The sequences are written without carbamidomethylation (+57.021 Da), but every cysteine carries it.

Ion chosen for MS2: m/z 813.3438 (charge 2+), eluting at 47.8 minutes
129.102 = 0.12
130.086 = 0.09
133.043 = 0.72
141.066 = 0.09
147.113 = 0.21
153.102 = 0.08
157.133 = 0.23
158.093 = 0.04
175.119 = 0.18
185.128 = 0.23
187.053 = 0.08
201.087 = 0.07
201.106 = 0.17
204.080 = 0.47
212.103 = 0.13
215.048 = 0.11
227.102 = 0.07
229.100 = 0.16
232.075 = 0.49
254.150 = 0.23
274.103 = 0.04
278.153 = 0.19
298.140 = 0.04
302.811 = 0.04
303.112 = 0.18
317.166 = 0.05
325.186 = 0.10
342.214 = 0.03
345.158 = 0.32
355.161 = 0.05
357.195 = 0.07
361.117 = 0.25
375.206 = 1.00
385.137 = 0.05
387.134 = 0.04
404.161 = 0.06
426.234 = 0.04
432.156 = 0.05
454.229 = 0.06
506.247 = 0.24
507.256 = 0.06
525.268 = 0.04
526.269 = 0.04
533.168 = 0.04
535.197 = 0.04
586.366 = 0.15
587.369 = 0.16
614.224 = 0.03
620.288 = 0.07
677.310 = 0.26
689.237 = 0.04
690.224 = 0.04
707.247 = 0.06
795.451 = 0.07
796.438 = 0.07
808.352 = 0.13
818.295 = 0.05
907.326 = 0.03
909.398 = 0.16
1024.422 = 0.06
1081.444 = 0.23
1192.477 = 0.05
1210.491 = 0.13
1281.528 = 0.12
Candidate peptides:
1) IACAEGDTMGNMPMK (confidence 0.99)
Modifications: only the fixed ones
Chemical formula: C64H108N18O23S4
Calculated mass: 1624.6718 Da
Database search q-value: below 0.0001
Species: Proteus mirabilis
Neutral mass: 1624.673 Da
Fragment matches:
129.102 = 0.12 y1-H2O
130.086 = 0.09 y1-NH3
133.043 = 0.72 immonium C(cam)
141.066 = 0.09 ?
147.113 = 0.21 y1
153.102 = 0.08 ?
157.133 = 0.23 a2
158.093 = 0.04 ?
175.119 = 0.18 ?
185.128 = 0.23 b2
187.053 = 0.08 ?
201.087 = 0.07 AE internal
201.106 = 0.17 MP-CO internal
204.080 = 0.47 AC-CO internal
212.103 = 0.13 ?
215.048 = 0.11 ?
227.102 = 0.07 ?
229.100 = 0.16 MP internal
232.075 = 0.49 AC internal
254.150 = 0.23 ?
274.103 = 0.04 GDT internal
278.153 = 0.19 y2
298.140 = 0.04 ?
302.811 = 0.04 ?
303.112 = 0.18 ACA internal
317.166 = 0.05 a3
325.186 = 0.10 ?
342.214 = 0.03 ?
345.158 = 0.32 b3
355.161 = 0.05 ?
357.195 = 0.07 y3-H2O
361.117 = 0.25 CAE internal
375.206 = 1.00 y3
385.137 = 0.05 ?
387.134 = 0.04 ?
404.161 = 0.06 TMGN internal
426.234 = 0.04 ?
432.156 = 0.05 ACAE internal
454.229 = 0.06 ?
506.247 = 0.24 y4
507.256 = 0.06 ?
525.268 = 0.04 ?
526.269 = 0.04 ?
533.168 = 0.04 ?
535.197 = 0.04 ?
586.366 = 0.15 ?
587.369 = 0.16 ?
614.224 = 0.03 ?
620.288 = 0.07 y5
677.310 = 0.26 y6
689.237 = 0.04 ?
690.224 = 0.04 ?
707.247 = 0.06 ?
795.451 = 0.07 ?
796.438 = 0.07 ?
808.352 = 0.13 y7
818.295 = 0.05 ?
907.326 = 0.03 ?
909.398 = 0.16 y8
1024.422 = 0.06 y9
1081.444 = 0.23 y10
1192.477 = 0.05 y11-H2O
1210.491 = 0.13 y11
1281.528 = 0.12 y12

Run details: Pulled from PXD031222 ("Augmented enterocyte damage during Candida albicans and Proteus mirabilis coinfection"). The study's record names Candida albicans and Proteus mirabilis HI4320. Protease: trypsin. The mass spectrometer was Q Exactive HF.